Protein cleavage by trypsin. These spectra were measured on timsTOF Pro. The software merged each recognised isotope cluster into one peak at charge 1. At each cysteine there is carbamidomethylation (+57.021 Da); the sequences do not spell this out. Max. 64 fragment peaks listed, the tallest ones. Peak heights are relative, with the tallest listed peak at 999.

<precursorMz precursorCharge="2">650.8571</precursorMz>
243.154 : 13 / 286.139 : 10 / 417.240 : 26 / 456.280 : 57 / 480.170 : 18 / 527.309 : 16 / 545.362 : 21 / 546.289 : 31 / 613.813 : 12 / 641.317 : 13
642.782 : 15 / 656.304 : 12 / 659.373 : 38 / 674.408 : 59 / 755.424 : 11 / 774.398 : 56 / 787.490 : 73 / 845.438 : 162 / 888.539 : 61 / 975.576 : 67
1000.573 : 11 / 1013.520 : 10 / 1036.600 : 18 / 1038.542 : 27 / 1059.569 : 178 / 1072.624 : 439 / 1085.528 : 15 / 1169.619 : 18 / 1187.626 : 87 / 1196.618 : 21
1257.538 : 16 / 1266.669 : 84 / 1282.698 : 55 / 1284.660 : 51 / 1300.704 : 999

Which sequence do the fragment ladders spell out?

The precursor ion at m/z 650.8571 carries charge 2+, so its neutral mass is 1299.700 Da.

The y ions, taken from the C-terminus, build up from water plus a proton (19.018):
y? 417.240: +398.222 = an unresolved gap
y? 546.289: +129.049 = E
y? 659.373: +113.084 = L/I
y? 774.398: +115.025 = D
y? 845.438: +71.040 = A
y? 1059.569: +214.131 = tentatively L/I + T, order unknown
y? 1187.626: +128.057 = Q
Difference between MH+ and the last y ion: 113.08 = L/I

Series: b; read from: N-terminus; start: a proton (1.007):
b? 456.280: +455.273 = an unresolved gap
b? 527.309: +71.029 = A
b? 755.424: +228.115 = tentatively D + L/I, or E + V, order unknown
b? 1013.520: +258.096 = perhaps E + E
Last b ion to MH+ minus water: 269.18 = tentatively L/I + R, order unknown

Between the cleavages of b 1013.520 and y 417.240, by the precursor mass: 129.05 = E

Putting the steps together: LQ<gap 214.131>ADLEE<gap 269.18>. This is not a full sequence. L stands for leucine or isoleucine, which have the same mass.

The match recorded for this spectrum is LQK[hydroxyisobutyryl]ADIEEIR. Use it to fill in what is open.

K[hydroxyisobutyryl] accounts for the 214.131 gap (calc. 214.132).
IR accounts for the 269.18 gap (calc. 269.185).
The whole peptide comes to 1299.703 Da, against 1299.700 measured.

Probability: 0.90
Peak labels: 417.240 (y3), 546.289 (y4), 659.373 (y5), 774.398 (y6), 845.438 (y7), 1059.569 (y8), 1187.626 (y9), 456.280 (b3), 527.309 (b4), 755.424 (b6), 1013.520 (b8), 1169.619 (y9-H2O), 1300.704 (precursor)